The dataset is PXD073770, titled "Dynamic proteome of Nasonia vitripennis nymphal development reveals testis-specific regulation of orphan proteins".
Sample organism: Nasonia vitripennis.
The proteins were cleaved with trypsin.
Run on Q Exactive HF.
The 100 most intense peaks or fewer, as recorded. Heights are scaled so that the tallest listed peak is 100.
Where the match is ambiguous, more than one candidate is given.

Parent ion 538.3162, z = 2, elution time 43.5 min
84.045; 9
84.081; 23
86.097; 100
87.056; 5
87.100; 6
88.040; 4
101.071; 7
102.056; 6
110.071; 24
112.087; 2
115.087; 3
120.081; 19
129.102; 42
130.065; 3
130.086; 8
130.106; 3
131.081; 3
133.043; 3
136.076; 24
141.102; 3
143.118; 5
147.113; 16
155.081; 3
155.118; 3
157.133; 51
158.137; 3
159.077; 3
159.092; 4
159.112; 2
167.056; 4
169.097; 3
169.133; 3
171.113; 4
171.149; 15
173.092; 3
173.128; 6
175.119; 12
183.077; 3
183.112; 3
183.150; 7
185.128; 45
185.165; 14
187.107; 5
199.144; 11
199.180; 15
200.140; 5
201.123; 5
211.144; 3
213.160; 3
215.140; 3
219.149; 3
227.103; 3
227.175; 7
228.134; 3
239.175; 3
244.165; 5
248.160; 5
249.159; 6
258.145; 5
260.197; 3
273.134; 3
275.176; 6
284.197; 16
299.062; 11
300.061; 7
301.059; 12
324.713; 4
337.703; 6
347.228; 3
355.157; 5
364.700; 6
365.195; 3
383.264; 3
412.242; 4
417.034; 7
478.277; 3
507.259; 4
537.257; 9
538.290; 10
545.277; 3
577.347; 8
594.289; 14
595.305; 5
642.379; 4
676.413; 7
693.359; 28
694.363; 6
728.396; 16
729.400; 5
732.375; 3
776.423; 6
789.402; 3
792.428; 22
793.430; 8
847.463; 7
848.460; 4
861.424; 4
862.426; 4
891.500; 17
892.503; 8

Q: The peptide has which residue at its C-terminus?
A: The residue is lysine (K).

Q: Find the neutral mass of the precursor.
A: Applying (m/z − 1.00728) × 2 yields 1074.618 Da.

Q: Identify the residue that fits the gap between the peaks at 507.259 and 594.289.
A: Peak-to-peak difference 87.030; matches serine (S), residue mass 87.032.

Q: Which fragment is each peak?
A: 147.113 y1; 248.160 y2; 347.228 y3; 507.259 y4; 594.289 y5; 693.359 y6; 792.428 y7; 891.500 y8; 185.128 b2; 284.197 b3; 383.264 b4; 129.102 y1-H2O; 130.086 y1-NH3; 157.133 a2; 84.081 immonium K-NH3; 86.097 immonium L/I; 133.043 immonium C(cam); 87.100 immonium L/I isotope; 130.106 y1-H2O isotope; 158.137 a2 isotope; 694.363 y6 isotope; 793.430 y7 isotope; 892.503 y8 isotope

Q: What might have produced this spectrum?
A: AIVVVSC(+57.02)VTK
Match probability: 90%
Competing matches: none
Another precursor seems to contribute: IVHQVVPIPEQVQK/3 at m/z 538.65, with 213.160 b2; 478.277 b4; 577.347 b5; 676.413 b6; 728.396 y6